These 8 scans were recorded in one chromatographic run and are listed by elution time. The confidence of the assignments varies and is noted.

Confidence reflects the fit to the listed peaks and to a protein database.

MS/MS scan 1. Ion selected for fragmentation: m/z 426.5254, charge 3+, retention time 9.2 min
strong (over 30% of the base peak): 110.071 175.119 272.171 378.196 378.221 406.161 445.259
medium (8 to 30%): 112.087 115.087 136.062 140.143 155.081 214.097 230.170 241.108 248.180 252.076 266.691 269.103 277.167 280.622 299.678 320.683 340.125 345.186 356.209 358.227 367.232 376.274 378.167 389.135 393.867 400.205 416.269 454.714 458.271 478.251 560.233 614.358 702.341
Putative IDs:
1) (+229.16)-QSPC(+57.02)HS(+79.97)PR (95%)
Calculated mass: 1276.5587 Da
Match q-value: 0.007
From protein: Nuclear factor of activated T-cells, cytoplasmic 3 isoform X1 (nfatc3a, A0A8N7T7M6)
Residues: 257-264
Assigned peaks:
ion	m/z
H immonium	110.071
y2	272.171
b2	445.259
y1	175.119
tag ion	230.170
R-NH3 immonium	112.087
y4-H3PO4	478.251
b6-H3PO4 2+	454.714
prec-H3PO4 3+	393.867
b1	358.227
b4	702.341

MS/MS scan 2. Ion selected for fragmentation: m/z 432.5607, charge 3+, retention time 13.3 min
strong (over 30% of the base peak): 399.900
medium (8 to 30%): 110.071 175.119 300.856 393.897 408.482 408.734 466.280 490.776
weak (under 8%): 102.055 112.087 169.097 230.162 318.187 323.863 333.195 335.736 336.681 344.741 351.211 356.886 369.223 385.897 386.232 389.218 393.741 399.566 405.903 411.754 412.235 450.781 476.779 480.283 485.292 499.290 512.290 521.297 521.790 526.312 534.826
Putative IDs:
1) (+42.01)-SVS(+79.97)PDK(+229.16)RR (99%)
Calculated mass: 1294.6598 Da
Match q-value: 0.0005
From protein: Transaldolase (taldo1, Q6P6Y0)
Residues: 2-9
Assigned peaks:
ion	m/z
prec-H3PO4 3+	399.900
y1	175.119
y5 3+	300.856
y3 2+	344.741
y6-H3PO4 2+	485.292
y5 2+	450.781
R-NH3 immonium	112.087
y7-H3PO4 2+	534.826
b7-H3PO4 2+	512.290
a1	102.055
y4-NH3 2+	393.741

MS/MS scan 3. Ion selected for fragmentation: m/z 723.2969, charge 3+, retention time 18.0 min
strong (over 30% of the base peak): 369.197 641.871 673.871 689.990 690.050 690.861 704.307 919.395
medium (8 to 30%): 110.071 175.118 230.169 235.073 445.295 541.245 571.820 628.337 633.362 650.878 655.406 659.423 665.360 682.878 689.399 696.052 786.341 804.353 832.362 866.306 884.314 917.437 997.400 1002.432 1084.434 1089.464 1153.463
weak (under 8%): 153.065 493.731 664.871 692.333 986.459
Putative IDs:
1) (+229.16)-S(+79.97)ESDSSLSM(+15.99)SQYGDGHR (45%)
2) (+229.16)-SES(+79.97)DSSLSM(+15.99)SQYGDGHR (35%)
3) (+229.16)-SESDS(+79.97)SLSM(+15.99)SQYGDGHR (15%)
The doubt is over which residue is modified.
From protein: Stromal interaction molecule 1b isoform X1 (stim1b, A0AC58I7Q6)
Residues: 623-639
Assigned peaks (best match):
ion	m/z
y6	704.307
y3	369.197
y8	919.395
y5	541.245
y1	175.118
b6-H3PO4	804.353
b6-H2O	884.314
y7	832.362
tag ion	230.169
y10-CH4SO	1089.464
b8-H2O	1084.434
H immonium	110.071
b7-H3PO4	917.437
y9-CH4SO	1002.432
y10	1153.463

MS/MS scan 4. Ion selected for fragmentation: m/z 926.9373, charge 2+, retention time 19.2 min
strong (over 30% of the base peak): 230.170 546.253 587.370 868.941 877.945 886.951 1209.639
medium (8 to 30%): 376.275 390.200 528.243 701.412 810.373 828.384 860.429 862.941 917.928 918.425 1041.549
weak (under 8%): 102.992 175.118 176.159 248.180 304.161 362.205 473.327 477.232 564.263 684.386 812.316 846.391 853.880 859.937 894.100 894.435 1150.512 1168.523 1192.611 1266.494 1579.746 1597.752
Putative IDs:
1) (+229.16)-C(+57.02)SS(+79.97)PANPENPNK(+229.16) (99%)
Calculated mass: 1851.8592 Da
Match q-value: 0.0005
From protein: Serine/threonine-protein phosphatase 6 regulatory subunit 2 isoform X1 (ppp6r2b, A0AC58HWN3)
Residues: 740-751
Assigned peaks:
ion	m/z
prec-H3PO4 2+	877.945
b3-H3PO4	546.253
y3	587.370
tag ion	230.170
y9	1209.639
y4	701.412
b1	390.200
y1	376.275
b6-H3PO4	828.384
prec-NH3 2+	918.425
y7	1041.549
prec-H2O 2+	917.928
b2	477.232
a1	362.205
y9-NH3	1192.611
b5	812.316
b9	1266.494
b9-H3PO4	1168.523
y4-NH3	684.386

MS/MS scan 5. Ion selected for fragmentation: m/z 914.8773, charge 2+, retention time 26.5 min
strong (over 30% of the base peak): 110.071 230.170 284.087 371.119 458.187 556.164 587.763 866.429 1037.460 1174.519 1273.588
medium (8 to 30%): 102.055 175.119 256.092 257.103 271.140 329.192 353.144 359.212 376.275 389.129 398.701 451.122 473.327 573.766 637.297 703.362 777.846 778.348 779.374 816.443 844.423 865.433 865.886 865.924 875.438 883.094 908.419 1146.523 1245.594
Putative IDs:
1) (+229.16)-ESEGFEEHVPS(+79.97)DAS (99%)
Calculated mass: 1827.7403 Da
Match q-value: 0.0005
From protein: Protein yippee-like (ypel5, F8W4R5)
Residues: 108-121
Assigned peaks:
ion	m/z
b8	1174.519
b7	1037.460
y5-H3PO4	458.187
b8 2+	587.763
H immonium	110.071
b9	1273.588
y5	556.164
tag ion	230.170
b6	908.419
b9 2+	637.297
a8	1146.523
prec-H3PO4 2+	865.886
b5	779.374
a9	1245.594
internal-PS(+79.97)DA	451.122
b12-H3PO4 2+ M+1	778.348
E immonium	102.055
b1	359.212
b12-H3PO4 2+	777.846

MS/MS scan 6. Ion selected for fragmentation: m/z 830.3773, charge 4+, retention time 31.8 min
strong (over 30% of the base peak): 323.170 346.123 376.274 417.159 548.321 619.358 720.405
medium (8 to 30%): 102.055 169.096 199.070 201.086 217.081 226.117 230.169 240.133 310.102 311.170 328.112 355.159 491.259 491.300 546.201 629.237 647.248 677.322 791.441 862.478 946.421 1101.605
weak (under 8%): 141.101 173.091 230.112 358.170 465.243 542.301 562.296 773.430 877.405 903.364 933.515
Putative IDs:
1) (+42.01)-SSEAETQQPPQPAADAES(+79.97)PSSPAAAATAGDK(+229.16) (55%)
2) (+42.01)-SSEAETQQPPQPAADAESPSS(+79.97)PAAAATAGDK(+229.16) (30%)
3) (+42.01)-SSEAETQQPPQPAADAESPS(+79.97)SPAAAATAGDK(+229.16) (10%)
The doubt is over which residue is modified.
From protein: Y-box-binding protein 1 (ybx1, B5DE31)
Residues: 2-32
Assigned peaks (best match):
ion	m/z
y3	548.321
b4	417.159
y1	376.274
b3	346.123
y4	619.358
y5	720.405
internal-QPP	323.170
y6	791.441
b5	546.201
b3-H2O	328.112
y2	491.300
internal-PAA	240.133
y7	862.478
b2-H2O	199.070
internal-PA	169.096
internal-QP	226.117
b6	647.248
tag ion	230.169
internal-PAAA	311.170
b6-H2O	629.237
a1	102.055
internal-EA	201.086
internal-PAAD	355.159
y10	1101.605
b2	217.081
internal-PPQPA	491.259
y8	933.515
internal-AT	173.091
internal-PPQPAA	562.296
internal-TQQ	358.170
internal-PA-CO	141.101
internal-TQ	230.112
y10-H2O 2+	542.301
b8	903.364
internal-PQPAA	465.243
y6-H2O	773.430

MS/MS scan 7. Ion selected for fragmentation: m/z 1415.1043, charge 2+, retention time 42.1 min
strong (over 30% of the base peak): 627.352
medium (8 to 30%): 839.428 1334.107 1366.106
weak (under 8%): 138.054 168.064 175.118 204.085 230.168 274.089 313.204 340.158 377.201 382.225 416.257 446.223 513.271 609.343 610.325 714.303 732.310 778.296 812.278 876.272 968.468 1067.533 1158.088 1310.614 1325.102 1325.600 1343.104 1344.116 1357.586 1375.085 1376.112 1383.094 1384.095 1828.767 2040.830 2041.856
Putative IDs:
1) (+229.16)-M(+15.99)S(+79.97)C(+57.02)GDLTENWNEVEPDPNQLR (99%)
Calculated mass: 2828.1986 Da
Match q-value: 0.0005
From protein: Homogentisate 1,2-dioxygenase (hgd, Q6P2V4)
Residues: 76-96
Assigned peaks:
ion	m/z
y5	627.352
y7	839.428
prec-H3PO4 2+	1366.106
y1	175.118
prec-CH4SO 2+	1383.094
y8	968.468
tag ion	230.168
y5-NH3	610.325
b5-CH4SO	812.278
b2-H3PO4	446.223
y9	1067.533
b5	876.272
b5-H3PO4	778.296
b1	377.201
y3	416.257
internal-PNQ	340.158
y11	1310.614
y4-NH3	513.271

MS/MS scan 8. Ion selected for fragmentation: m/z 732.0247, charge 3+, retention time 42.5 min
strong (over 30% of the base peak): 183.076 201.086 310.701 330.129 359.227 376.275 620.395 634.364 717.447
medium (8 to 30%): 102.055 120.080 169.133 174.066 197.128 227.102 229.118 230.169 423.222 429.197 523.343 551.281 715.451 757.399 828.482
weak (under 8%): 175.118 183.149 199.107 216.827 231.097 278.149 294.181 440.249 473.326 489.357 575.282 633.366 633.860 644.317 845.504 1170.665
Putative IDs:
1) (+42.01)-SAEVETST(+79.97)PPVEQPPFK(+229.16) (45%)
2) (+42.01)-SAEVETS(+79.97)TPPVEQPPFK(+229.16) (35%)
3) (+42.01)-SAEVET(+79.97)STPPVEQPPFK(+229.16) (20%)
The doubt is over which residue is modified.
From protein: Disabled homolog 2 (si:ch211-204c21.1, A0A8M9P909)
Residues: 2-18
Assigned peaks (best match):
ion	m/z
y4	717.447
b3	330.129
y4 2+	359.227
y3	620.395
b2	201.086
y9 2+	634.364
b2-H2O	183.076
y1	376.275
y3 2+	310.701
internal-PPVEQ	551.281
b4	429.197
internal-PPVE	423.222
a1	102.055
internal-EV	229.118
tag ion	230.169
y2	523.343
internal-PV-CO	169.133
y5-NH3	828.482
internal-PV	197.128
F immonium	120.080
internal-PPV	294.181
internal-ET	231.097
y5	845.504
y8	1170.665

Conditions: The origin of the sample is Danio rerio. Experimental condition: material: liver; extract: IMAC phosphopeptide enrichment; tmt mix: wild type and elovl6 knockout livers. The protein sample was treated with trypsin for digestion. MS/MS on Q Exactive Plus, fragmentation by HCD.